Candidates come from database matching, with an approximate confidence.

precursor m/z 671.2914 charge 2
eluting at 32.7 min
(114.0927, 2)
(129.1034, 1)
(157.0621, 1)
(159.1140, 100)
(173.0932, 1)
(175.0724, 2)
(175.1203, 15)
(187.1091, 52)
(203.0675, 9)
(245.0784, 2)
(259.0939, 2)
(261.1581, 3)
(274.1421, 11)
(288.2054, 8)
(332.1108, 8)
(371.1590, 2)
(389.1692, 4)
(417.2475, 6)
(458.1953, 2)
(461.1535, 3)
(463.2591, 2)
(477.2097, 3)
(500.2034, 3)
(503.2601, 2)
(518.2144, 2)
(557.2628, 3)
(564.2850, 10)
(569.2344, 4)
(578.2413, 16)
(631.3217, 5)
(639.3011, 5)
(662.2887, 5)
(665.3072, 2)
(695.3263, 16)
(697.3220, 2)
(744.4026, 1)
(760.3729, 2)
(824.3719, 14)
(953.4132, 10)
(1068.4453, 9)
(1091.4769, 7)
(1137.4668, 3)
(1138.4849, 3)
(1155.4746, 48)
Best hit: SVSDEEMM[+15.9949]ELR (prob. 0.95)
Modified residues: oxidation on M8 | Monoisotopic mass: 1340.5588 Da | Share of listed intensity explained: 91% | Observed mass: 1340.568 Da | Order not shown by the fragments: S1-V2
Matched peaks:
(114.0927, 2) <unassigned>
(129.1034, 1) <unassigned>
(157.0621, 1) <unassigned>
(159.1140, 100) <a2>
(173.0932, 1) <unassigned>
(175.0724, 2) <int SD-CO>
(175.1203, 15) <y1>
(187.1091, 52) <b2>
(203.0675, 9) <int SD>
(245.0784, 2) <int DE>
(259.0939, 2) <int EE>
(261.1581, 3) <unassigned>
(274.1421, 11) <b3>
(288.2054, 8) <y2>
(332.1108, 8) <int SDE>
(371.1590, 2) <b4-H2O>
(389.1692, 4) <b4>
(417.2475, 6) <y3>
(458.1953, 2) <unassigned>
(461.1535, 3) <int SDEE>
(463.2591, 2) <unassigned>
(477.2097, 3) <y7(2+)>
(500.2034, 3) <b5-H2O>
(503.2601, 2) <unassigned>
(518.2144, 2) <b5>
(557.2628, 3) <unassigned>
(564.2850, 10) <y4>
(569.2344, 4) <y9-H2O(2+)>
(578.2413, 16) <y9(2+)>
(631.3217, 5) <unassigned>
(639.3011, 5) <unassigned>
(662.2887, 5) <precursor-H2O(2+)>
(665.3072, 2) <unassigned>
(695.3263, 16) <y5>
(697.3220, 2) <unassigned>
(744.4026, 1) <unassigned>
(760.3729, 2) <y6-CH4SO>
(824.3719, 14) <y6>
(953.4132, 10) <y7>
(1068.4453, 9) <y8>
(1091.4769, 7) <y9-CH4SO>
(1137.4668, 3) <y9-H2O>
(1138.4849, 3) <unassigned>
(1155.4746, 48) <y9>

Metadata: The origin of the sample is Homo sapiens. Ion dissociation was performed by HCD.